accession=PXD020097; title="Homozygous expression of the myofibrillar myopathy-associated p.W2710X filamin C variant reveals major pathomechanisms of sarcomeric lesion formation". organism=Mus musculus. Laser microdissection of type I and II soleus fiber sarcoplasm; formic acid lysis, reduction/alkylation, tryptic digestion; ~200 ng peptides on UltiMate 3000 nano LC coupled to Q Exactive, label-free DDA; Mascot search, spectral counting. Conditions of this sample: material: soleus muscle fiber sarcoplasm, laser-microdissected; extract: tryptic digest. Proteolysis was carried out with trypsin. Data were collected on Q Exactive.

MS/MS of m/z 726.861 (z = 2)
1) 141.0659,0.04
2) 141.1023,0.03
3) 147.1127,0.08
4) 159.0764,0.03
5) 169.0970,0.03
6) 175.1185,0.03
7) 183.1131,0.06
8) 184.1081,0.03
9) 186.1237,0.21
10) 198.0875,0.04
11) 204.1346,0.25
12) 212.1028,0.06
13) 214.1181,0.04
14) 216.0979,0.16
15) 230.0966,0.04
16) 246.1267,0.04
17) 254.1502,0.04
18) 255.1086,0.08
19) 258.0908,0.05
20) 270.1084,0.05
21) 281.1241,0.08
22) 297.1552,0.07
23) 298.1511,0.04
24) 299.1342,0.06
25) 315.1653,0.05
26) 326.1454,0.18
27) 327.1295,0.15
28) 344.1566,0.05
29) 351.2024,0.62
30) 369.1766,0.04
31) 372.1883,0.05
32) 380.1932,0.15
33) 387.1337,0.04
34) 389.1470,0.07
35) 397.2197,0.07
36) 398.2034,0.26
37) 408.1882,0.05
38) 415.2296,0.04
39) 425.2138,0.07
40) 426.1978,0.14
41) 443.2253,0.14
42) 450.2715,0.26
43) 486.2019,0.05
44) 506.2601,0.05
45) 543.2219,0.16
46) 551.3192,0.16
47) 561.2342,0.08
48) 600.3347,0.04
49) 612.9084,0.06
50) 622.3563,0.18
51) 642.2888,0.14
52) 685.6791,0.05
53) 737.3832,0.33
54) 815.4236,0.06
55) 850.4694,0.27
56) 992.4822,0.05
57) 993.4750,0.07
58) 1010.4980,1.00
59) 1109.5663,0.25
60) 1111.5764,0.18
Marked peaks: 147.1127 y1, 204.1346 y2, 351.2024 y3, 450.2715 y4, 551.3192 y5, 622.3563 y6, 737.3832 y7, 850.4694 y8, 1010.4980 y9, 1109.5663 y10, 344.1566 b4, 443.2253 b5, 186.1237 y2-H2O, 992.4822 y9-H2O, 993.4750 y9-NH3, 212.1028 b3-H2O, 326.1454 b4-H2O, 327.1295 b4-NH3, 425.2138 b5-H2O, 426.1978 b5-NH3, 415.2296 a5, 141.0659 internal GT-H2O, 159.0764 internal GT, 198.0875 internal TN-H2O, 214.1181 internal NV, 216.0979 internal TN, 297.1552 internal TNV-H2O, 315.1653 internal TNV, 372.1883 internal GTNV, 389.1470 internal C(cam)LD
Plausible peptides:
1. AGTNVC(cam)LDATVFGK 0.99
Modified residues: carbamidomethylation on C6
Explained intensity: 70%
Bond coverage: 10 of 13
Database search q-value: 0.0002
Taxon: Mus musculus
Measured neutral mass: 1451.707 Da